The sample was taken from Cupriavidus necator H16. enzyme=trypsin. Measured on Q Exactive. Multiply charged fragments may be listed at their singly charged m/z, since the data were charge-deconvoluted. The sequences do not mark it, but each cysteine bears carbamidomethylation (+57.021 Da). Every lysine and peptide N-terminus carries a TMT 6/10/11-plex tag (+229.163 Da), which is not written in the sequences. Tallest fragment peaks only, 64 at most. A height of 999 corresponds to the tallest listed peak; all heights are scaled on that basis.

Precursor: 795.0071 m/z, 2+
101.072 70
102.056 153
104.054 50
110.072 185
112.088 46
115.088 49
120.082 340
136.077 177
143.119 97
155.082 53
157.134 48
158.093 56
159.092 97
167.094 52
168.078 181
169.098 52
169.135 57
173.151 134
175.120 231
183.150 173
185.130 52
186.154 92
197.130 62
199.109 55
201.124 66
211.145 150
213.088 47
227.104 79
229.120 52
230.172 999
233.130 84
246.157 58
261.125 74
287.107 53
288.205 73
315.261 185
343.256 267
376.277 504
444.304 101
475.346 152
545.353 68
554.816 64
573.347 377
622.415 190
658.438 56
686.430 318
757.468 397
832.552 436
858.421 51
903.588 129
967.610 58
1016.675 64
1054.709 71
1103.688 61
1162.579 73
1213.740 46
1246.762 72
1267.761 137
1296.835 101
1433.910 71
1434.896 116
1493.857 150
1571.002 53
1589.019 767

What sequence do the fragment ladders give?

In neutral form, the 2+ precursor at m/z 795.0071 has a mass of 1588.000 Da.

y ladder from the C-terminus, baseline water + proton = 19.018:
y1 376.277: +357.259 = K(+229.16)
y2 475.346: +99.069 = V
y3 622.415: +147.069 = F
y5 832.552: +210.137 = possibly L/I + P (order not shown)
y6 903.588: +71.036 = A
y7 1016.675: +113.087 = L/I
y9 1246.762: +230.087 = possibly E + T (order not shown)
Remaining mass between the last y ion and MH+: 342.24 = L/I with the terminal +229.16

In the b series, reading runs from the N-terminus and begins at a proton (1.007):
b1 343.256: +342.249 = L/I with the terminal +229.16
b2 444.304: +101.048 = T
b3 573.347: +129.043 = maybe E
b4 686.430: +113.083 = L/I
b5 757.468: +71.038 = A
b7 967.610: +210.142 = possibly L/I + P (order not shown)
b9 1213.740: +246.130 = possibly F + V (order not shown)
Taking water and the last b ion from MH+ leaves 357.26 = K(+229.16)

Sequence with mass gaps: LT<gap 129.043>LA<gap 210.142>FVK. Read L as L or I.

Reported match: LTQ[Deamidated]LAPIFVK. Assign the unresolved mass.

- Q[Deamidated]: calculated 129.043, observed 129.043
- PI: calculated 210.137, observed 210.142
The whole peptide comes to 1588.001 Da, against 1588.000 measured.

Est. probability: 99%
Assignments:
230.172: tag ion
1589.019: parent+
376.277: y1+
832.552: y5+
757.468: b5+
573.347: b3+
120.082: imm. F
686.430: b4+
343.256: b1+
622.415: y3+
315.261: a1+
475.346: y2+
903.588: y6+
444.304: b2+
1246.762: y9+
545.353: a3+
1016.675: y7+
967.610: b7+
658.438: a4+
1213.740: b9+